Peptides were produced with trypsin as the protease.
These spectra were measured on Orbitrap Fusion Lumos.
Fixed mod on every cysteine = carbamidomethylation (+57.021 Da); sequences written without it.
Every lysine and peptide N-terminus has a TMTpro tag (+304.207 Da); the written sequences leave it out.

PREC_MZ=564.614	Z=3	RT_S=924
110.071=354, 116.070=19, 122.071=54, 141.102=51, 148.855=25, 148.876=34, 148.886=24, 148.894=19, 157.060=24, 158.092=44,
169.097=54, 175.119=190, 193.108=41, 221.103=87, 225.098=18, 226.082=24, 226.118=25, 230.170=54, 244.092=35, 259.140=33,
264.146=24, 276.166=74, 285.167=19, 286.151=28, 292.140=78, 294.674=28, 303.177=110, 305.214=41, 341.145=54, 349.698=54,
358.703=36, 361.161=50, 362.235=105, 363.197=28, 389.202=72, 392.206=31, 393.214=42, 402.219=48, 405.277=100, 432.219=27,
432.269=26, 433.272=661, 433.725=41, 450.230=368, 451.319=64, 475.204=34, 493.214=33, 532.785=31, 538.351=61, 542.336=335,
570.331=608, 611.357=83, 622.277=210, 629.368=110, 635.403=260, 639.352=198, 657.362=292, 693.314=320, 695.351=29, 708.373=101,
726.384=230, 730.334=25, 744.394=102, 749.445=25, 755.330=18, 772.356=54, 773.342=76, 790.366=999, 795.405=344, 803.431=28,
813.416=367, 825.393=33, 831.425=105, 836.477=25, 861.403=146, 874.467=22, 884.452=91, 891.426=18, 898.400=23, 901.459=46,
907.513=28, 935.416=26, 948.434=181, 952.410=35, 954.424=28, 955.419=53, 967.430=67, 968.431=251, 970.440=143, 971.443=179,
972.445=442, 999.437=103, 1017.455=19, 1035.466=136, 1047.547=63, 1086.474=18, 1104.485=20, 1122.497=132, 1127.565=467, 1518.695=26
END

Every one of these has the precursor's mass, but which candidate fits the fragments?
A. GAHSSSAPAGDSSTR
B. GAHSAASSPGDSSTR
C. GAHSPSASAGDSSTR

A; GAHSSSAPAGDSSTR.

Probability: 99%
Fragment assignments: 790.37 (y8), 433.27 (b2), 570.33 (b3), 1127.57 (b10), 450.23 (y4), 813.42 (b6-H2O), 110.07 (immonium H), 542.34 (a3), 693.31 (y7), 657.36 (b4), 726.38 (b5-H2O), 622.28 (y6), 639.35 (b4-H2O), 175.12 (y1), 948.43 (y10), 861.40 (y9), 1035.47 (y11), 1122.50 (y12), 629.37 (a4), 362.24 (b1), 831.43 (b6), 744.39 (b5), 405.28 (a2), 884.45 (b7-H2O), 773.34 (y8-NH3), 276.17 (y2), 341.15 (int. PAGD), 772.36 (y8-H2O), 169.10 (int. AP), 141.10 (int. AP-CO), 158.09 (y1-NH3), 305.21 (tag ion), 244.09 (int. AGD), 259.14 (y2-NH3), 363.20 (y3), 803.43 (a6), 432.22 (y4-H2O), 226.12 (int. PAG), 1104.49 (y12-H2O), 1017.46 (y11-H2O), 225.10 (int. HS)